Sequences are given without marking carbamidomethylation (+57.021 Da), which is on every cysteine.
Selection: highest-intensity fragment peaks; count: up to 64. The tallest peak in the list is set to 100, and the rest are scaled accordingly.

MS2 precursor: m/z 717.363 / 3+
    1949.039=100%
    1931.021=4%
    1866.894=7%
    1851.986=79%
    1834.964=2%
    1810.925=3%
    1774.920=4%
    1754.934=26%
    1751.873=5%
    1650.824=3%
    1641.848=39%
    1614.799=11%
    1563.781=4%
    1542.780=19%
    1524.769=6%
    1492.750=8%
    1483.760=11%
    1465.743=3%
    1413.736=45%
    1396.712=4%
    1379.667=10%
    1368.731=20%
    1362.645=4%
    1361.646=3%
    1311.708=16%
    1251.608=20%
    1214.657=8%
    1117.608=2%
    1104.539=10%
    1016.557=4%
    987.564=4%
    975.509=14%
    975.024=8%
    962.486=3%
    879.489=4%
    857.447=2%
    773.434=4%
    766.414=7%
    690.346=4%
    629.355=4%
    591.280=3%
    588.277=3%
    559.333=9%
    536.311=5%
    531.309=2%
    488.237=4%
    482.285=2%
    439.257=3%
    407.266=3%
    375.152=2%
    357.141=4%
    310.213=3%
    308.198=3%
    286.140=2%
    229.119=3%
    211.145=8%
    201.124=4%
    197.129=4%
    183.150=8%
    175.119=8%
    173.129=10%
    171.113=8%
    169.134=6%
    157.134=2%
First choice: VAIDTSALQFESDELMRPK
Estimated probability: 0.99
Formula: C93H152N24O32S
Explained intensity: 14%
Cleavages seen: 11 of 18
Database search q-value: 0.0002
Species: Streptomyces rimosus
Precursor neutral mass: 2149.067 Da
Stretches of unproven order: V1-A2, E11-D13, E14-L15, M16-K19
What each peak is:
  171.113 b2+
  531.309 y4+
  773.434 y6+
  1104.539 y9+
  1251.608 y10+
  1361.646 y11-H2O+
  1362.645 y11-NH3+
  1379.667 y11+
  1492.750 y12+
  1563.781 y13+
  1650.824 y14+
  1751.873 y15+
  1866.894 y16+

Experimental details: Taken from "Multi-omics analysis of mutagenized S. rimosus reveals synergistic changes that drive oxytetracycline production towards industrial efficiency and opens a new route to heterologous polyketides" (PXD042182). This sample is of Streptomyces rimosus subsp. rimosus origin. Conditions of this sample: material: cells. Protease: trypsin. MS instrument: Q Exactive HF. Charge deconvolution was applied to those fragments whose charge was readable.